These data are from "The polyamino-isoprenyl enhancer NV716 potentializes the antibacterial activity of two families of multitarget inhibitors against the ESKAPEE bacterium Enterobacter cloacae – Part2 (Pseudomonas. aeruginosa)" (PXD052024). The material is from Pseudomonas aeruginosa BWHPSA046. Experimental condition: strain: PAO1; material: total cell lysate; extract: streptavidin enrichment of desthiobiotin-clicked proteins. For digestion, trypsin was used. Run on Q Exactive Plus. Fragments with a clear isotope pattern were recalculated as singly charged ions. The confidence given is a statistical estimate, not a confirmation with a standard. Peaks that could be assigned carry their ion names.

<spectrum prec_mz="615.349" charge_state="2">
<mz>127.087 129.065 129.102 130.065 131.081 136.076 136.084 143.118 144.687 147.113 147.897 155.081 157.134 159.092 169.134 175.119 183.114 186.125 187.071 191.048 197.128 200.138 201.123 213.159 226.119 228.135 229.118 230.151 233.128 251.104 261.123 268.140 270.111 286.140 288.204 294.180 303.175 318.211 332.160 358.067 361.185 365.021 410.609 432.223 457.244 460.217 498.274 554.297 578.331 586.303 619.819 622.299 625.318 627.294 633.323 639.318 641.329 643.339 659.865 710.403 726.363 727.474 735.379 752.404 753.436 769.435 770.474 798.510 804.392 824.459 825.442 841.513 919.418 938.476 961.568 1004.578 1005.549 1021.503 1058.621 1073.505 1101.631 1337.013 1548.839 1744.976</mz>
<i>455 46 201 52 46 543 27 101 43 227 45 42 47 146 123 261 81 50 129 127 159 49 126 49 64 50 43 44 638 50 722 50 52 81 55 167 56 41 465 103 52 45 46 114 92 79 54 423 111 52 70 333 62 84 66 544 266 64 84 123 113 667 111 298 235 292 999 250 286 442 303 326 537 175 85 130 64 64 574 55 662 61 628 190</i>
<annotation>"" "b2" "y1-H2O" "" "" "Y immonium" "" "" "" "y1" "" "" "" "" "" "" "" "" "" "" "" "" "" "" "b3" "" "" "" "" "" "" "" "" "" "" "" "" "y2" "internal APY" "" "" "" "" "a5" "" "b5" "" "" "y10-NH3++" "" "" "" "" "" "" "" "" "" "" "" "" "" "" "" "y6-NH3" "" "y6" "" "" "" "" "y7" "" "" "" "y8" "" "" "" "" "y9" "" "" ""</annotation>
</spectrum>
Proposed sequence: GAPYAPLLEK(+43.01)K - 90%
Mods: carbamylation on K10; Formula: C57H92N14O16; Intensity explained: 26%; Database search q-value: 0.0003; From protein: Large ribosomal subunit protein uL2 (rplB, Q9HWD8); Location: 27-37; Neutral mass: 1228.683 Da; Order not fixed by the main ion series: G1-A2, P6-E9